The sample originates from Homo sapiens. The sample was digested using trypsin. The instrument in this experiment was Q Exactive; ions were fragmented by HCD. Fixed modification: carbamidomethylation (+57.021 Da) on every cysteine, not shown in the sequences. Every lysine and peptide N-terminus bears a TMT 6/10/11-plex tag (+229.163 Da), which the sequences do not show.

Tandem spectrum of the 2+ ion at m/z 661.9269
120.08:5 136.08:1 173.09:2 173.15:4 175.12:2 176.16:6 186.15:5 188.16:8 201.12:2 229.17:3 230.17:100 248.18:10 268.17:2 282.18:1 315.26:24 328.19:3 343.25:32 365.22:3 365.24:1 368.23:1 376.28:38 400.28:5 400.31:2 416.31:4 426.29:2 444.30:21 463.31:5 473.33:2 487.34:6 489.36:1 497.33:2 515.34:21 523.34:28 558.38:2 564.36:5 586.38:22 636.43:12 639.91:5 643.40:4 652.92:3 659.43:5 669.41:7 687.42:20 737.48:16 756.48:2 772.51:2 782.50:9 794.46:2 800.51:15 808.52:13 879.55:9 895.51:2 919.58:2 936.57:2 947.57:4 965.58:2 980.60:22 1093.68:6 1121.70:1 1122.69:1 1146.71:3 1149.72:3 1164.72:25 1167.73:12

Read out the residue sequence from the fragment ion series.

Precursor m/z 661.9269, charge 2+, neutral mass 1321.839 Da.

Series: y; read from: C-terminus; start: water plus a proton (19.018):
y1 376.28: +357.26 = K(+229.16)
y2 523.34: +147.06 = F
y3 636.43: +113.09 = L/I
y4 737.48: +101.05 = T
y5 808.52: +71.04 = A
y6 879.55: +71.03 = A
y7 980.60: +101.05 = T
Beyond the last y ion, up to the whole peptide (MH+): 342.25 = L/I with the terminal +229.16

We read the b series from the N-terminus, starting from a proton (1.007):
b1 343.25: +342.24 = L/I with the terminal +229.16
b2 444.30: +101.05 = T
b3 515.34: +71.04 = A
b4 586.38: +71.04 = A
b5 687.42: +101.04 = T
b6 800.51: +113.09 = L/I
b7 947.57: +147.06 = F
From the final b ion to the full peptide (MH+, water subtracted): 357.27 = K(+229.16)

The matched peptide is LTAATLFK, calculated mass 1321.838 Da. Caveat: nothing in these steps tells L from I.

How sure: firm, 99%
What each peak is:
ion	m/z
y1	376.28
y2	523.34
y3	636.43
y4	737.48
y5	808.52
y6	879.55
y7	980.60
b1	343.25
b2	444.30
b3	515.34
b4	586.38
b5	687.42
b6	800.51
b7	947.57
b2-H2O	426.29
b3-H2O	497.33
b5-H2O	669.41
b6-H2O	782.50
a1	315.26
a2	416.31
a3	487.34
a4	558.38
a5	659.43
a6	772.51
a7	919.58
parent-H2O++	652.92
int. TA	173.09
imm(F)	120.08
cleaved tag	230.17